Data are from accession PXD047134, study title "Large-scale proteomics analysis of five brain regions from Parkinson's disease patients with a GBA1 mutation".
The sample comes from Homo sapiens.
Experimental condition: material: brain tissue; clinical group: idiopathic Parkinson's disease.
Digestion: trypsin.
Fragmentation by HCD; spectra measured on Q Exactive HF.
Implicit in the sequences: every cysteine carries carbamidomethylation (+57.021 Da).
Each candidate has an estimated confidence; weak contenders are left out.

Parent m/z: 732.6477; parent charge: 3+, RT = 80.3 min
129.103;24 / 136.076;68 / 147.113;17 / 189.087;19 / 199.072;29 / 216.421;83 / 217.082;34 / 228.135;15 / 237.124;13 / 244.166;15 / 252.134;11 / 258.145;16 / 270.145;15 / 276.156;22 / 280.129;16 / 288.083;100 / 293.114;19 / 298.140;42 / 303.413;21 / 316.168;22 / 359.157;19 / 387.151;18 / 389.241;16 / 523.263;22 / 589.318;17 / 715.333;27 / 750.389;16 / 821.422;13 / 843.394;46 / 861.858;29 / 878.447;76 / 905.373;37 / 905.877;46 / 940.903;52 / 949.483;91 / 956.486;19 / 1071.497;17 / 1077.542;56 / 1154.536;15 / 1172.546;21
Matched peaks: y1 +K at 147.113, y2 +E at 276.156, y3 +I at 389.241, y5 +EA at 589.318, y15++ at 861.858, y16++ +S at 905.373, y17++ +A at 940.903, b2 +ES at 217.082, y1-H2O at 129.103, y2-H2O at 258.145, b2-H2O at 199.072, b3-H2O at 298.140, a2 at 189.087, int. GDD at 288.083, y16++ 13C at 905.877
Peptide call: ESVASGDDRAEEDMDEAIEK - fairly high, 90%
Formula: C86H138N24O41S
Calculated monoisotopic mass: 2194.9172 Da
Mass error: +1.9 ppm
Explained intensity: 40%
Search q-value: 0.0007
Source protein: Microtubule-associated protein 1B (MAP1B, P46821)
Residues: 991-1010
Protein's organism: Homo sapiens
Residues whose order the peaks leave open: E1-S2, G6-D15, E16-A17